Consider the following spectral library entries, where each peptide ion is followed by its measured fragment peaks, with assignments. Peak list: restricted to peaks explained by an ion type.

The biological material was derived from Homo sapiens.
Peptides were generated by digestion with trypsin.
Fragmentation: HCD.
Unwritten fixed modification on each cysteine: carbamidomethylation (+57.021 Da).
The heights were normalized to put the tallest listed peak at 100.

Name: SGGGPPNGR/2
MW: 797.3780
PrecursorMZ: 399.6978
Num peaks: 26
117.066 25 a2
127.087 6 internal-GP-CO
145.061 43 b2
155.082 4 internal-GP
172.072 3 internal-NG
175.119 3 y1
184.072 6 b3-H2O
202.082 16 b3
212.103 5 internal-PN
231.108 12 a4
232.140 4 y2
241.093 11 b4-H2O
259.104 23 b4
270.648 96 y5++
299.160 13 y6++
327.670 5 y7++
338.145 6 b5-H2O
346.185 4 y3
356.157 4 b5
356.180 6 y8++
443.236 93 y4
540.289 100 y5
580.284 4 y6-NH3
597.310 36 y6
654.332 73 y7
711.352 17 y8
Probability correct: 99%

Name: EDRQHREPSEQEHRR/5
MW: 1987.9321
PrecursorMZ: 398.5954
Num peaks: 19
101.072 6 immonium Q
102.056 34 a1
110.072 100 immonium H
112.087 15 immonium R-NH3
175.119 33 y1
227.067 5 b2-H2O
234.643 47 y3++
299.161 31 y4++
350.173 5 b8+++
363.193 24 y5++
394.992 10 precursor-H2O^5
418.709 9 y6-H2O++
427.715 30 y6++
467.218 6 b7-H2O++
471.231 24 y7++
519.758 8 y8++
559.261 6 b9-H2O++
568.266 7 b9++
632.787 5 b10++
Probability correct: 99%

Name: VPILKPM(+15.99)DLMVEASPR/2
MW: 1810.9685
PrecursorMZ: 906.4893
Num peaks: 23
169.134 8 a2
175.119 2 y1
197.128 15 b2
255.144 3 y2-NH3
272.173 3 y2
292.202 4 b3-H2O
310.213 30 b3
324.229 33 internal-PIL
395.303 18 a4
423.297 23 b4
430.242 14 y4
452.321 4 internal-PILK
551.395 17 b5
631.299 8 y11++
695.350 9 y12++
751.888 4 y13++
789.399 4 y7
856.966 3 y15++
874.491 9 precursor-CH4SO++
902.478 14 y8
1017.511 3 y9
1197.595 100 y11-CH4SO
1261.590 45 y11
Probability correct: 99%